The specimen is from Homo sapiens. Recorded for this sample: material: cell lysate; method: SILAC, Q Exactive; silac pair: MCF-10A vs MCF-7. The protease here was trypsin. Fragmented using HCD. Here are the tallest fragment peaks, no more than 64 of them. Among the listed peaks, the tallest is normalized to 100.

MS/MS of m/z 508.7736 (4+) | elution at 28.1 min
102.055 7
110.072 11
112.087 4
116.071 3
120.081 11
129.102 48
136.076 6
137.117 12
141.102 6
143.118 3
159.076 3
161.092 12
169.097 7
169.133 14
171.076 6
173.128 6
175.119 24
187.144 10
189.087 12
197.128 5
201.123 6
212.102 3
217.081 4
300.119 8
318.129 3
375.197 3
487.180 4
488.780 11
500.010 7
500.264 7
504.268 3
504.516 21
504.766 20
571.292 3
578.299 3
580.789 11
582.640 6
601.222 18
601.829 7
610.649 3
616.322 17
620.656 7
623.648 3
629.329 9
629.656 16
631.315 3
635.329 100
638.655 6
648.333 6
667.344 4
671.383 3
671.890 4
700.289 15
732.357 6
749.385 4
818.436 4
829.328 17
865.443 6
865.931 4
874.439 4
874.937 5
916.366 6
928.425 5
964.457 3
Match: KGTANARMPEKVTWMRR (99%)
Formula: C86H146N30O23S2 | Calculated mass: 2031.0619 Da | Error: +1.7 ppm | Bonds covered: 9 of 16 | Protein's organism: Homo sapiens | Stretches of unproven order: A4-R7, P9-E10, K11-V12, W14-R16
Peak labels: 175.119 [y1]; 648.333 [y4]; 749.385 [y5]; 375.197 [y5++]; 488.780 [y7++]; 601.829 [y9++]; 667.344 [y10++]; 582.640 [y14+++]; 616.322 [y15+++]; 635.329 [y16+++]; 631.315 [y4-NH3]; 732.357 [y5-NH3]; 169.097 [b2-NH3]; 504.268 [precursor-H2O++++]; 504.516 [precursor-NH3++++]; 102.055 [imm E]; 112.087 [imm R-NH3]; 504.766 [precursor-NH3++++ isotope]